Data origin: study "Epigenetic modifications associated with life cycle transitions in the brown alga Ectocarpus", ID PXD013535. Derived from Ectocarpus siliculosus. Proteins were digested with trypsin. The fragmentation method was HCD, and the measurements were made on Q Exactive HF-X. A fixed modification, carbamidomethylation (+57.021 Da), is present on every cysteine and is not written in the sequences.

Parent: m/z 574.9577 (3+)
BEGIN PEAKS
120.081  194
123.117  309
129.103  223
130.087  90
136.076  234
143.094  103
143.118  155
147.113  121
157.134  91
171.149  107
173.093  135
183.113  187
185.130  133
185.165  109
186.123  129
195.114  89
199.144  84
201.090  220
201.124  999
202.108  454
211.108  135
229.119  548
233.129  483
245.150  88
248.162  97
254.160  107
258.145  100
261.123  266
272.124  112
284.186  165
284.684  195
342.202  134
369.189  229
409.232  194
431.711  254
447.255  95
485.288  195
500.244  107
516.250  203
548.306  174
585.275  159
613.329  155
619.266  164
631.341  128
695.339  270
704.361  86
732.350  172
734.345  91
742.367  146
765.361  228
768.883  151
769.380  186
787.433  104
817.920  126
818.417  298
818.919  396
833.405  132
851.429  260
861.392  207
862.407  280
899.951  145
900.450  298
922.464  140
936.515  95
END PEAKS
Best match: DLIAEASTAGVM[+15.9949]TAQTK (confidence 99%)
Chemical formula: C71H123N19O28S | Calculated mass: 1721.8506 Da | Cleavages seen: 9 of 16 | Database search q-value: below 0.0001 | Protein: alkaline phosphatase (Esi_0002_0097, D7FQ12) | Taxon: Ectocarpus siliculosus | Observed mass: 1721.851 Da | Order not shown by the fragments: D1-L2, A4-T8, G10-V11, A14-Q15
Fragment matches:
BEGIN PEAKS
120.081  194 ?
123.117  309 ?
129.103  223 y(1)-H2O
130.087  90 y(1)-NH3
136.076  234 ?
143.094  103 ?
143.118  155 ?
147.113  121 y(1)
157.134  91 ?
171.149  107 ?
173.093  135 ?
183.113  187 ?
185.130  133 ?
185.165  109 ?
186.123  129 ?
195.114  89 ?
199.144  84 ?
201.090  220 ?
201.124  999 a(2)
202.108  454 ?
211.108  135 b(2)-H2O
229.119  548 b(2)
233.129  483 ?
245.150  88 ?
248.162  97 y(2)
254.160  107 ?
258.145  100 ?
261.123  266 ?
272.124  112 int(AEA)
284.186  165 ?
284.684  195 ?
342.202  134 b(3)
369.189  229 ?
409.232  194 ?
431.711  254 ?
447.255  95 y(4)
485.288  195 ?
500.244  107 ?
516.250  203 ?
548.306  174 y(5)
585.275  159 ?
613.329  155 ?
619.266  164 ?
631.341  128 y(6)-CH4SO
695.339  270 y(6)
704.361  86 ?
732.350  172 ?
734.345  91 ?
742.367  146 ?
765.361  228 ?
768.883  151 ?
769.380  186 ?
787.433  104 y(8)-CH4SO
817.920  126 ?
818.417  298 ?
818.919  396 ?
833.405  132 ?
851.429  260 y(8)
861.392  207 ?
862.407  280 ?
899.951  145 ?
900.450  298 ?
922.464  140 y(9)
936.515  95 ?
END PEAKS